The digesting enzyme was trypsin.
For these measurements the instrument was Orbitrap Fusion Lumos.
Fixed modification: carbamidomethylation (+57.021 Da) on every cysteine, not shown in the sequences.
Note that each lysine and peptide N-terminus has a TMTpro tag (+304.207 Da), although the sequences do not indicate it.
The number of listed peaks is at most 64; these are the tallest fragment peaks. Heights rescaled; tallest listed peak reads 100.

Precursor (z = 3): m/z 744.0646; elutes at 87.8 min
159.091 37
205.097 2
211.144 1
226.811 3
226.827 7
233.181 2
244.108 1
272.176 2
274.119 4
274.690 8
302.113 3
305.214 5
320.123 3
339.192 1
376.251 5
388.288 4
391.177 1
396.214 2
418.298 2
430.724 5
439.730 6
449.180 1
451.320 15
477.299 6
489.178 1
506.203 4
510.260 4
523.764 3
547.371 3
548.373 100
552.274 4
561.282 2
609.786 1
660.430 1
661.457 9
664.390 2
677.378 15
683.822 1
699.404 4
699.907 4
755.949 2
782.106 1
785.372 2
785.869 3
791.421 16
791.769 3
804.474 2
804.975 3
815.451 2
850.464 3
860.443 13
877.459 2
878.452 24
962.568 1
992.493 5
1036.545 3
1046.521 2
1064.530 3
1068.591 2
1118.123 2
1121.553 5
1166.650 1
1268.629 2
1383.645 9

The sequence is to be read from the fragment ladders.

With m/z 744.0646 and charge 3+, the precursor has a neutral mass of 2229.172 Da.

y series, reading in from the C-terminus, initial value water plus a proton (19.018):
y1 451.320: +432.302 = K(+304.21)
y2 548.373: +97.053 = P
y3 661.457: +113.084 = L/I
y5 962.568: +301.111 = a gap consistent with D + W
y7 1166.650: +204.082 = a gap consistent with F + G
From: last y ion; to: whole peptide (MH+); difference: 1063.53 = a gap of unknown composition

b ladder (N-terminus first), start = proton (1.007):
b1 376.251: +375.244 = A with the terminal +304.21
b2 477.299: +101.048 = T
b4 677.378: +200.079 = a gap consistent with A + E
b5 791.421: +114.043 = N
b6 878.452: +87.031 = S
b7 1064.530: +186.078 = W
b8 1121.553: +57.023 = G
b9 1268.629: +147.076 = F
b10 1383.645: +115.016 = D

Between the cleavages of b 1383.645 and y 661.457, by the precursor mass: 186.08 = W

These singly charged ions give only part of the sequence: AT[200.079]NSWGFDWLPK. L is written for L/I.

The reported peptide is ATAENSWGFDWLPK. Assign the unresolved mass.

200.079 = AE (calculated 200.080)
Total: 2229.172 Da calculated, 2229.172 Da from the precursor.

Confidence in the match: confident
Peak annotations: 451.320 (y1) | 548.373 (y2) | 274.690 (y2^2) | 661.457 (y3) | 962.568 (y5) | 1166.650 (y7) | 376.251 (b1) | 477.299 (b2) | 677.378 (b4) | 791.421 (b5) | 878.452 (b6) | 1064.530 (b7) | 1121.553 (b8) | 1268.629 (b9) | 1383.645 (b10) | 860.443 (b6-H2O) | 1046.521 (b7-H2O) | 850.464 (a6) | 205.097 (internal GF) | 211.144 (internal LP) | 244.108 (internal WG) | 274.119 (internal SW) | 302.113 (internal DW) | 320.123 (internal GFD) | 391.177 (internal WGF) | 449.180 (internal FDW) | 506.203 (internal WGFD) | 159.091 (immonium W) | 305.214 (whole tag)